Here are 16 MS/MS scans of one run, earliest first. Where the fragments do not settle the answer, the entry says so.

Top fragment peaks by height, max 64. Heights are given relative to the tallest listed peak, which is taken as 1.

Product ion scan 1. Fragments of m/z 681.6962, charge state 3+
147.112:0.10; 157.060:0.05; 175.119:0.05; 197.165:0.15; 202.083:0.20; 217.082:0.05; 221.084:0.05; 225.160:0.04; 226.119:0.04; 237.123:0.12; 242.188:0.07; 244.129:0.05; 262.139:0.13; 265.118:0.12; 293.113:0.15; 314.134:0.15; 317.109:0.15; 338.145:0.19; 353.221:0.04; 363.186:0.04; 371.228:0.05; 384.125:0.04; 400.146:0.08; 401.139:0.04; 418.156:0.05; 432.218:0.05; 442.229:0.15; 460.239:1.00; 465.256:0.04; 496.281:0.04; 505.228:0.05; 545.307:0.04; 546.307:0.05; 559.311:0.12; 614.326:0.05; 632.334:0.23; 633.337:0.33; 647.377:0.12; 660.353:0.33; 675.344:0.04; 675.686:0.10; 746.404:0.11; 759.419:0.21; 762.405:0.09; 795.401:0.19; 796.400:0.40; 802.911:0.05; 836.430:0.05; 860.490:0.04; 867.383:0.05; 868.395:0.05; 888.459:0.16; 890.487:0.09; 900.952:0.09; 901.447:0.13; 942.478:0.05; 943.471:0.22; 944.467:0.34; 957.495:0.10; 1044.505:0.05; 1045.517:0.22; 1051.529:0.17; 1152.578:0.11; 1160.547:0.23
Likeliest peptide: KIEYLDKTYEVTVPTDK with an M+1 precursor
Certainty: confident
Organism: Bacillus subtilis
Labelled peaks:
147.112 y1
262.139 y2
363.186 y3
460.239 y4
559.311 y5
660.353 y6
759.419 y7
888.459 y8
1051.529 y9
1152.578 y10
836.430 y14^2+
900.952 y15^2+
957.495 y16^2+
242.188 b2
371.228 b3
647.377 b5
762.405 b6
890.487 b7
496.281 b8^2+
244.129 y2-H2O
442.229 y4-H2O
632.334 y11-NH3^2+
225.160 b2-NH3
353.221 b3-H2O
633.337 b10-H2O^2+
675.344 prec-H2O^3+
675.686 prec-NH3^3+
217.082 TD internal
237.123 TY-CO internal
265.118 TY internal
293.113 EY internal
314.134 PTD internal
901.447 y15^2+ M+1

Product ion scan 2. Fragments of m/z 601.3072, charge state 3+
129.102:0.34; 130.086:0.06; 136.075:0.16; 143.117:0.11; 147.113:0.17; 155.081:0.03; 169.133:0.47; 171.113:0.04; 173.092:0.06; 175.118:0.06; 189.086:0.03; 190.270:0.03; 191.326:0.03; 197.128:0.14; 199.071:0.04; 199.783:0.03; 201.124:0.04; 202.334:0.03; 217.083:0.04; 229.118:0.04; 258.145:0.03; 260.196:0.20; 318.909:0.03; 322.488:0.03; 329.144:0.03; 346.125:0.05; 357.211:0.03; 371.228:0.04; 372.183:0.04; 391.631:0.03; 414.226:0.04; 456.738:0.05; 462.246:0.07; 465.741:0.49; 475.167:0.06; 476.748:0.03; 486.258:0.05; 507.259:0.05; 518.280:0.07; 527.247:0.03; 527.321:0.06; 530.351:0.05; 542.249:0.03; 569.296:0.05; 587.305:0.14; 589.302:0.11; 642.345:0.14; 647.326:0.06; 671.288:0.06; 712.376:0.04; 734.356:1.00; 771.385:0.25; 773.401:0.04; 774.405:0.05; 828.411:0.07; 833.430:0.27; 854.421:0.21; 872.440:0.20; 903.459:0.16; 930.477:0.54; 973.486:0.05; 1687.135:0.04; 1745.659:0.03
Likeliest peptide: N(deam)GIKLDETPVSEEELK
Certainty: confident
Organism: Bacillus subtilis
Labelled peaks:
147.113 y1
260.196 y2
518.280 y4
647.326 y5
734.356 y6
833.430 y7
930.477 y8
465.741 y8^2+
527.321 b5
642.345 b6
771.385 b7
872.440 b8
828.411 b15^2+
129.102 y1-H2O
130.086 y1-NH3
371.228 y3-H2O
456.738 y8-H2O^2+
507.259 y9-H2O^2+
854.421 b8-H2O
569.296 b11-H2O^2+
258.145 a3
143.117 GI-CO internal
169.133 PV-CO internal
171.113 GI internal
189.086 SE-CO internal
197.128 PV internal
199.071 SE-H2O internal
201.124 LD-CO internal
217.083 SE internal
229.118 LD internal
346.125 DET internal
357.211 KLD internal
475.167 SEEE internal
486.258 KLDE internal
671.288 PVSEEE internal

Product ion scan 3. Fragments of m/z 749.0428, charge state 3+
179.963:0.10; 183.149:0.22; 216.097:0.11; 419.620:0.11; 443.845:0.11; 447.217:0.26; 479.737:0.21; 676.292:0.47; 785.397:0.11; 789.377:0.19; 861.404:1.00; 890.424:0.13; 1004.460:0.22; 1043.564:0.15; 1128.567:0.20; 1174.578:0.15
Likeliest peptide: AIRDEFEPIGLNTLNN(deam)NGEK
Certainty: possible
Not ruled out: AIRDEFEPIGLNTLNNN(deam)GEK, unlikely; AIRDEFEPIGLNTLN(deam)NNGEK, unlikely
The site of the modification is ambiguous.
Organism: Bacillus subtilis
Labelled peaks, assuming the first:
447.217 y4
676.292 y6
789.377 y7
890.424 y8
1004.460 y9
1174.578 y11
861.404 b7
479.737 b8^2+
1128.567 b10
216.097 NT internal

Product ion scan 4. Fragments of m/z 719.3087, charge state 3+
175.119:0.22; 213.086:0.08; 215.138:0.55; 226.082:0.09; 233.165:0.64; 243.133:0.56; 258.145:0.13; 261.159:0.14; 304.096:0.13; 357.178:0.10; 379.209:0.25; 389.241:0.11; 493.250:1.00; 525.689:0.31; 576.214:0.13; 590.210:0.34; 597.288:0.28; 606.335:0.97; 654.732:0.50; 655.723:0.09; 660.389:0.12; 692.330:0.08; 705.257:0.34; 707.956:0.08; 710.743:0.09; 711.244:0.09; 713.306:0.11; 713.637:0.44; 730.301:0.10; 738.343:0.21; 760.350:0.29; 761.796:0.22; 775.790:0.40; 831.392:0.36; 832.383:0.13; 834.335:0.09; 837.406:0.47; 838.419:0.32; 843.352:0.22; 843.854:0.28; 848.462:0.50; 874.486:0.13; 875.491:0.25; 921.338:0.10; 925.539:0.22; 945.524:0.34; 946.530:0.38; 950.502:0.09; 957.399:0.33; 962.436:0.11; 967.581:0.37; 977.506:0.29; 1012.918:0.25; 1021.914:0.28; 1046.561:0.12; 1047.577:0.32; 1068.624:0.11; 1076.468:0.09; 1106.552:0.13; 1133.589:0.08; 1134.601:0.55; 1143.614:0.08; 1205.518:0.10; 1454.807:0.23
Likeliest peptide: IENNPEGEEEEELINFGR plus a calcium ion in place of two protons (+37.947 Da), site not determined
Certainty: probable
Organism: Bacillus subtilis
Labelled peaks:
175.119 y1
379.209 y3
493.250 y4
606.335 y5
848.462 y7
977.506 y8
1106.552 y9
730.301 y12^2+
843.352 y14^2+
957.399 y16^2+
1021.914 y17^2+
243.133 b2
357.178 b3
921.338 b8
834.335 y14-H2O^2+
1012.918 y17-H2O^2+
215.138 a2
713.306 prec-H2O^3+
713.637 prec-NH3^3+
843.854 y14^2+ M+1

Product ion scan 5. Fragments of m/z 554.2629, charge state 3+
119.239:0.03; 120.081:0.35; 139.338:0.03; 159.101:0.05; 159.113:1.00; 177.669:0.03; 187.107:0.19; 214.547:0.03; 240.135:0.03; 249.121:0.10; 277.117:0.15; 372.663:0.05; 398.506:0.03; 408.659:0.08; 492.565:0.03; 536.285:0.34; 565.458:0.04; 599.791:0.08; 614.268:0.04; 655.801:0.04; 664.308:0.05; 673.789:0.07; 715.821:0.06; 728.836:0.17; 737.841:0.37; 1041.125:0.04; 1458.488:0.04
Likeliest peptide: SVFEISDEINGLATK plus a calcium ion in place of two protons (+37.947 Da), site not determined
Certainty: unlikely
Labelled peaks:
599.791 y11^2+
664.308 y12^2+
737.841 y13^2+
187.107 b2
655.801 y12-NH3^2+
728.836 y13-H2O^2+
159.113 a2
277.117 FE internal
120.081 imm. F

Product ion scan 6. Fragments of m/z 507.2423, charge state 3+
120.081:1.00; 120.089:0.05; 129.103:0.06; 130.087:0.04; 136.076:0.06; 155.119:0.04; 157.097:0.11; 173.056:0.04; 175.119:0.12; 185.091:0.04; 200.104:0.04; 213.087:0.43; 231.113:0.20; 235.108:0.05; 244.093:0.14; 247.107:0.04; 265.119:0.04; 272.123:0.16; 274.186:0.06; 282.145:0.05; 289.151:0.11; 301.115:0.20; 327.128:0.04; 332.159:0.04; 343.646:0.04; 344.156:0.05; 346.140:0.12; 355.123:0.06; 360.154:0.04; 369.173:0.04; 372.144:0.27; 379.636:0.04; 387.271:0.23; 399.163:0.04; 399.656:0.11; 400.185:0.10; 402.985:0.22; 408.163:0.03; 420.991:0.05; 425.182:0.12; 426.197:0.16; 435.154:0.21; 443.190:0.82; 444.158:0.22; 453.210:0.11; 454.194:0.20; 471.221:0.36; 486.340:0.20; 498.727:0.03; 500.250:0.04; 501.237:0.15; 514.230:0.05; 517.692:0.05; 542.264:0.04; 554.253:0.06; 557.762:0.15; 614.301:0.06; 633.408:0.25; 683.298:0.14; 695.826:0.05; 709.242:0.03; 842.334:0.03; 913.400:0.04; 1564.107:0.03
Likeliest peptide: EYIDNVDFVIVR with a calcium ion in place of two protons (+37.947 Da); the site is not settled
Certainty: probable
Organism: Bacillus subtilis
Labelled peaks:
175.119 y1
274.186 y2
387.271 y3
486.340 y4
633.408 y5
500.250 y8^2+
557.762 y9^2+
614.301 y10^2+
695.826 y11^2+
265.119 a2
501.237 prec-H2O^3+
120.081 imm. F
136.076 imm. Y

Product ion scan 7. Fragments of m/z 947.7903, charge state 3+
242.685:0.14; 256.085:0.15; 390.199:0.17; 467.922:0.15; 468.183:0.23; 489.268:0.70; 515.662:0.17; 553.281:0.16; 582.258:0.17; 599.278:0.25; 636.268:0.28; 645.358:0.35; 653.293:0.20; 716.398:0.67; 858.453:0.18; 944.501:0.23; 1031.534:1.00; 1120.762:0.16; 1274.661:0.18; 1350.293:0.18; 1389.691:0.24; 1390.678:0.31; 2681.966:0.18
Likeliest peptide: ENNQIAFTYGSNIN(deam)GSVSDIAGVVNEK
Certainty: probable
Organism: Bacillus subtilis
Labelled peaks:
390.199 y3
489.268 y4
645.358 y6
716.398 y7
944.501 y9
1031.534 y10
1274.661 y13
1389.691 y14
599.278 b5
468.183 b4-H2O
582.258 b5-NH3
653.293 b6-NH3

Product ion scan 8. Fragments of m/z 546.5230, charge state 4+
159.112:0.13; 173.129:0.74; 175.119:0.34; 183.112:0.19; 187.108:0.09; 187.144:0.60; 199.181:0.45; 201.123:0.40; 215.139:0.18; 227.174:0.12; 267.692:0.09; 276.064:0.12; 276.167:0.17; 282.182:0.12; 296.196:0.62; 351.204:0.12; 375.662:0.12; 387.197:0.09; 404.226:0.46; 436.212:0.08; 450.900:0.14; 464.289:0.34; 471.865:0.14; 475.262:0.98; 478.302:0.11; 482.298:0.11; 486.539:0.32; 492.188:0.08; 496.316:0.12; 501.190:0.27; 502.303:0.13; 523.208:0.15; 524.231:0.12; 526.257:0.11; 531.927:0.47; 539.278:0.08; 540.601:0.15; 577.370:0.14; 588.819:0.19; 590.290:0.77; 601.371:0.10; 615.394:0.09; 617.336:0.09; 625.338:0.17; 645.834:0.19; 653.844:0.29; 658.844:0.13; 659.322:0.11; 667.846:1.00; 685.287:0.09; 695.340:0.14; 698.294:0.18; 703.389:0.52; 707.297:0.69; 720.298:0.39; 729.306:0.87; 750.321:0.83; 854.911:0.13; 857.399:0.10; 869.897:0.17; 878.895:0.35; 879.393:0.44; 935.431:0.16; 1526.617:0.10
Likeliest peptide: VTIISVIPSIDTGVC(cam)DAQTR plus a calcium ion in place of two protons (+37.947 Da), site not determined
Certainty: probable
Organism: Bacillus subtilis
Labelled peaks:
175.119 y1
276.167 y2
404.226 y3
475.262 y4
590.290 y5
750.321 y6
375.662 y6^2+
729.306 y13^2+
878.895 y16^2+
935.431 y17^2+
201.123 b2
387.197 y3-NH3
720.298 y13-H2O^2+
869.897 y16-H2O^2+
183.112 b2-H2O
296.196 b3-H2O
496.316 b5-H2O
173.129 a2
159.112 SV-CO internal
187.108 SV internal
187.144 TI-CO internal
199.181 II-CO internal
215.139 TI internal
227.174 II internal
276.064 C(cam)D internal
879.393 y16^2+ M+1

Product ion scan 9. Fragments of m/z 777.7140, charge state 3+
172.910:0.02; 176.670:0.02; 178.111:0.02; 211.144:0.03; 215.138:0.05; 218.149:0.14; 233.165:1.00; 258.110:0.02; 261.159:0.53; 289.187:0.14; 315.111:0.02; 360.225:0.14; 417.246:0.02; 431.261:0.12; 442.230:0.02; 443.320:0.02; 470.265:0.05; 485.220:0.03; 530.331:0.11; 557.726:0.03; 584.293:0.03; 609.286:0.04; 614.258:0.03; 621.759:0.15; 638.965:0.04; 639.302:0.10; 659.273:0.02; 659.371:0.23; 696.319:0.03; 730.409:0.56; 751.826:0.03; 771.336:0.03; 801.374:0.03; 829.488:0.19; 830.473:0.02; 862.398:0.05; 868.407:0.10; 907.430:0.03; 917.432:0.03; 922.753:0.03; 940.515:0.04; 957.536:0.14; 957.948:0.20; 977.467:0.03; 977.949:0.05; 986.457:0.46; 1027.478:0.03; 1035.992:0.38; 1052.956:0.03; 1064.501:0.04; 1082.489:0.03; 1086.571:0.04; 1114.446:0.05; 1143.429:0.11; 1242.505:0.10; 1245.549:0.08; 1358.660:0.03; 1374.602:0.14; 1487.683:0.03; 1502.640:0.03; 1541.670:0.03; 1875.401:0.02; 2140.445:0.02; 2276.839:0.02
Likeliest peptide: FIVGPC(cam)AVESYEQVAEVAAAAK with a sodium ion in place of a proton (+21.982 Da); the site is not settled
Certainty: probable
Organism: Bacillus subtilis
Labelled peaks:
218.149 y2
289.187 y3
431.261 y5
530.331 y6
659.371 y7
730.409 y8
957.536 y10
1086.571 y11
1487.683 y14
957.948 y18^2+
986.457 y19^2+
1035.992 y20^2+
261.159 b2
360.225 b3
417.246 b4
1082.489 b10
1245.549 b11
1374.602 b12
1502.640 b13
940.515 y10-NH3
470.265 y10-H2O^2+
977.949 y19-NH3^2+
1027.478 y20-NH3^2+
233.165 a2
258.110 EQ internal
315.111 GPC(cam) internal

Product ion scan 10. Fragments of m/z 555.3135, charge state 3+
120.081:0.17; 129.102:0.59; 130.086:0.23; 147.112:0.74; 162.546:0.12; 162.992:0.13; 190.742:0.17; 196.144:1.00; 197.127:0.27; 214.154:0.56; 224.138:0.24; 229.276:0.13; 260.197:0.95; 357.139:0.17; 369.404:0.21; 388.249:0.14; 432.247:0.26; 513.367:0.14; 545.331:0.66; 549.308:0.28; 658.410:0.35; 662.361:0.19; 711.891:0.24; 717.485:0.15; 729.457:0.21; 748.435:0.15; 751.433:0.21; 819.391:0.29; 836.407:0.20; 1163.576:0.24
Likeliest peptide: QIVESSAVVAILGDLK + a sodium ion in place of a proton (+21.982 Da) (site open)
Certainty: probable
Organism: Bacillus subtilis
Labelled peaks:
147.112 y1
260.197 y2
432.247 y4
545.331 y5
658.410 y6
729.457 y7
662.361 y13^2+
711.891 y14^2+
836.407 b8
129.102 y1-H2O
130.086 y1-NH3
224.138 b2-H2O
819.391 b8-NH3
214.154 a2
549.308 prec-H2O^3+

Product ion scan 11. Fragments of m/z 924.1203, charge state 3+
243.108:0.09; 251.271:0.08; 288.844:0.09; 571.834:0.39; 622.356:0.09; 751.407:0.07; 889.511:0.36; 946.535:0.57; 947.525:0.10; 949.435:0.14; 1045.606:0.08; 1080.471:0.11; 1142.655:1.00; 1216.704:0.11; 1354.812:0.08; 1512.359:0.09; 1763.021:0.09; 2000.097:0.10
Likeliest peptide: SENQYDVIM(ox)VDSTEPVGPAVNLFTK with an M+1 precursor
Certainty: probable
Organism: Bacillus subtilis
Labelled peaks:
622.356 y5
889.511 y8
946.535 y9
1045.606 y10
1142.655 y11
571.834 y11^2+
949.435 b8
243.108 NQ internal

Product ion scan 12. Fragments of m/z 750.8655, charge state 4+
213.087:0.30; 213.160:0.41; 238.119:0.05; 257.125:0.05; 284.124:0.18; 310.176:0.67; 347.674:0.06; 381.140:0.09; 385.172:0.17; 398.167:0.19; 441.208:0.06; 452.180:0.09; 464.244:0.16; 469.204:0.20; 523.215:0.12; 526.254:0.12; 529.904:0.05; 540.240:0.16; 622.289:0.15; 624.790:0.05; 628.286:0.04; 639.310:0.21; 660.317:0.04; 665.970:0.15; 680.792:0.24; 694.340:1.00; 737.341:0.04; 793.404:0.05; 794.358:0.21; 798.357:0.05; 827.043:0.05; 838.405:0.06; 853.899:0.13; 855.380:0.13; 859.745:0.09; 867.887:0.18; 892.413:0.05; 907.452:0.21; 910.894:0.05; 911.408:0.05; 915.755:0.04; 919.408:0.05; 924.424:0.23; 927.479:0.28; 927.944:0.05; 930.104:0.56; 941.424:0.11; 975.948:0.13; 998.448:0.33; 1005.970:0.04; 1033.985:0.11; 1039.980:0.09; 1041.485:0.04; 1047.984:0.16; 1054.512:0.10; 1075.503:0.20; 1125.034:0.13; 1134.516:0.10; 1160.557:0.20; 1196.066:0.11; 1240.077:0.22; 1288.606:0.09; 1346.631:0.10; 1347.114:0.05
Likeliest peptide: VIPDANAAVAQLQAGDINFFNVPATDYK + a calcium ion in place of two protons (+37.947 Da) (site open)
Certainty: probable
Organism: Bacillus subtilis
Labelled peaks:
310.176 y2
526.254 y4
694.340 y6
347.674 y6^2+
793.404 y7
907.452 y8
1054.512 y9
855.380 y15^2+
919.408 y16^2+
975.948 y17^2+
1039.980 y18^2+
1075.503 y19^2+
1125.034 y20^2+
1160.557 y21^2+
1196.066 y22^2+
1288.606 y24^2+
213.160 b2
910.894 y16-NH3^2+
257.125 ANA internal
284.124 PDA internal
385.172 PATD internal
398.167 PDAN internal
469.204 PDANA internal
540.240 PDANAA internal

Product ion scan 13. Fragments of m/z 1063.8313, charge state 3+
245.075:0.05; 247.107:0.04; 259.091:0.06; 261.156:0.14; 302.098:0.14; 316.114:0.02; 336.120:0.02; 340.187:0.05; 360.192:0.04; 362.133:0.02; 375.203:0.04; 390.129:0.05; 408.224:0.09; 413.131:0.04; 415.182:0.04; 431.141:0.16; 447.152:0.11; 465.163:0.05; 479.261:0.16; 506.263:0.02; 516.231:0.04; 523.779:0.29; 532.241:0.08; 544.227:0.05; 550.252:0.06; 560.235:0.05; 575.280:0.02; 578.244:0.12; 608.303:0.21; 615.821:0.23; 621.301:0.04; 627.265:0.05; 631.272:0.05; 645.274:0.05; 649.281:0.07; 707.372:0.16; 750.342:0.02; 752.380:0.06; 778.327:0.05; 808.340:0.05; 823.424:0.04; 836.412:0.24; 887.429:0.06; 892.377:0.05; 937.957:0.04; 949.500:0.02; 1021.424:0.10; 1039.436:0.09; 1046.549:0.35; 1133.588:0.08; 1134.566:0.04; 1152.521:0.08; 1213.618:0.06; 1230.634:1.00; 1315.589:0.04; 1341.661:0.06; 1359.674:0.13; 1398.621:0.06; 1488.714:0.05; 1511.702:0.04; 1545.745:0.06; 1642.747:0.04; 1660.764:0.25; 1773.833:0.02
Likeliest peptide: EDYGIAENFLYTLN(deam)GEEPSPIEVEAFNK
Certainty: confident
Organism: Bacillus subtilis
Labelled peaks:
261.156 y2
408.224 y3
479.261 y4
608.303 y5
707.372 y6
836.412 y7
949.500 y8
1046.549 y9
523.779 y9^2+
1133.588 y10
1230.634 y11
615.821 y11^2+
1359.674 y12
1488.714 y13
1545.745 y14
1660.764 y15
1773.833 y16
887.429 y16^2+
937.957 y17^2+
245.075 b2
465.163 b4
578.244 b5
649.281 b6
778.327 b7
892.377 b8
1039.436 b9
1152.521 b10
1315.589 b11
1213.618 y11-NH3
1341.661 y12-H2O
1642.747 y15-H2O
390.129 b3-H2O
447.152 b4-H2O
560.235 b5-H2O
631.272 b6-H2O
1021.424 b9-H2O
1398.621 b12-H2O
1511.702 b13-H2O
550.252 a5
259.091 EE internal
302.098 N(deam)GE internal
316.114 GEE internal
336.120 DYG internal
340.187 PIE internal
375.203 NFL internal
415.182 LN(deam)GE internal
431.141 N(deam)GEE internal

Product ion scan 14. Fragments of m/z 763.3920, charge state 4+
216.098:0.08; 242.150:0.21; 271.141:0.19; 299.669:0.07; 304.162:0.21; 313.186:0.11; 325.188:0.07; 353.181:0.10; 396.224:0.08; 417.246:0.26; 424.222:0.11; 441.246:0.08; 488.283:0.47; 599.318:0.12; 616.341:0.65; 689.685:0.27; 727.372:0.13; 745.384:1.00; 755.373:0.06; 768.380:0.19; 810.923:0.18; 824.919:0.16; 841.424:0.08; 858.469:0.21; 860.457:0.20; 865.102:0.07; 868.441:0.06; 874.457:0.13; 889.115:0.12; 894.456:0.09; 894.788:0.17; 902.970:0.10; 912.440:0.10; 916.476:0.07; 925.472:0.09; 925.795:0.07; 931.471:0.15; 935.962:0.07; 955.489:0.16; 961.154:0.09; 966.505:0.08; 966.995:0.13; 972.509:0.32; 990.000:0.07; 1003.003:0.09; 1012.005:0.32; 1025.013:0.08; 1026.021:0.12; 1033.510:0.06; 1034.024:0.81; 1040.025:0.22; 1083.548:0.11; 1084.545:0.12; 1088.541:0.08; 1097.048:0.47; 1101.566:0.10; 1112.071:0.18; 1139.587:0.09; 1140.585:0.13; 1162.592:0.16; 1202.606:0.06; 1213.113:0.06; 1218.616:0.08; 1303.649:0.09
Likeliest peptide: not identified

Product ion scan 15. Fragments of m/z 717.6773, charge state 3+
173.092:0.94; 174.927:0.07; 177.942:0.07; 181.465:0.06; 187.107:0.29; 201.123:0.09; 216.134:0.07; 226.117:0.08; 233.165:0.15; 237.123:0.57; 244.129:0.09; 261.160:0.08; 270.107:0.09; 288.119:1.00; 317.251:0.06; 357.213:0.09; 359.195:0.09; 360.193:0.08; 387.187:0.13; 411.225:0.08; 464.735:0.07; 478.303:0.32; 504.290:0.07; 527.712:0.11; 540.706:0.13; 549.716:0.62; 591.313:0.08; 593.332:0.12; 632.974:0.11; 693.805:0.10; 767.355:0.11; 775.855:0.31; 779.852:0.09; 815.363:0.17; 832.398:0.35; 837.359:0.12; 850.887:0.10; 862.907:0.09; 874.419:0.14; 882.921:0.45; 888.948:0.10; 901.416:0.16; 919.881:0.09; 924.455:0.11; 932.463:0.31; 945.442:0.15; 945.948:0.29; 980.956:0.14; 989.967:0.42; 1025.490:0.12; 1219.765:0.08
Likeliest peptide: TADVTLSQEDISFIDKLFA and a calcium ion in place of two protons (+37.947 Da), position not fixed by the fragments
Certainty: probable
Organism: Bacillus subtilis
Labelled peaks:
237.123 y2
478.303 y4
593.332 y5
775.855 y13^2+
832.398 y14^2+
882.921 y15^2+
932.463 y16^2+
989.967 y17^2+
1025.490 y18^2+
173.092 b2
288.119 b3
387.187 b4
901.416 b16^2+
980.956 y17-H2O^2+
270.107 b3-H2O
359.195 a4
201.123 VT internal
216.134 DK-CO internal
233.165 FI-CO internal
244.129 DK internal
261.160 FI internal
357.213 IDK internal

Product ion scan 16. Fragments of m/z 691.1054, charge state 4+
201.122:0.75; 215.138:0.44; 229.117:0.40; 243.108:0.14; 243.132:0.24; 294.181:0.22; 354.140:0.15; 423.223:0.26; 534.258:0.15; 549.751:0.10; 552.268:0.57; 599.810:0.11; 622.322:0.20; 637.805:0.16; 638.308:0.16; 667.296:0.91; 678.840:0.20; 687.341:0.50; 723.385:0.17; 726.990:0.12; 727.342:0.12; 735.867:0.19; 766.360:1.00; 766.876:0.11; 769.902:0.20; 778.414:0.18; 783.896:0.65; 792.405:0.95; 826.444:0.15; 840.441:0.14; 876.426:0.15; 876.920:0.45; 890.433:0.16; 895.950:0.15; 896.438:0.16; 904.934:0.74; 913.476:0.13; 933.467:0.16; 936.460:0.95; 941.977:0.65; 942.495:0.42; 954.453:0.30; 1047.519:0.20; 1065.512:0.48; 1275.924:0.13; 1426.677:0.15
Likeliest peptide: QNQVGLTIVGPEVPLIEGLVDEFEK with a calcium ion in place of two protons (+37.947 Da); the site is not settled
Certainty: possible
Labelled peaks:
423.223 y3
552.268 y4
667.296 y5
766.360 y6
936.460 y8
1065.512 y9
876.426 y15^2+
904.934 y16^2+
954.453 y17^2+
243.108 b2
534.258 y4-H2O
1047.519 y9-H2O
896.438 y16-NH3^2+
354.140 b3-NH3
622.322 b6-H2O
723.385 b7-H2O
215.138 LT internal
243.132 IE internal
687.341 PE(ca)VPLI internal

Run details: The study's record names Escherichia coli and Bacillus subtilis subsp. subtilis 6051-HGW. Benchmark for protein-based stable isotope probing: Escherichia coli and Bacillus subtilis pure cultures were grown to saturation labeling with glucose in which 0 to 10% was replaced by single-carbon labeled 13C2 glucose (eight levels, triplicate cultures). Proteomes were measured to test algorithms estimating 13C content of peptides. Recorded for this sample: strain: ATCC 6051; material: cells; medium: Bacillus minimal medium with glucose; treatment: glucose-2-13C labeling; dose: 0% 13C2 glucose (natural abundance). Proteins were cut into peptides with trypsin. The instrument in this experiment was Q Exactive Plus; ions were fragmented by HCD.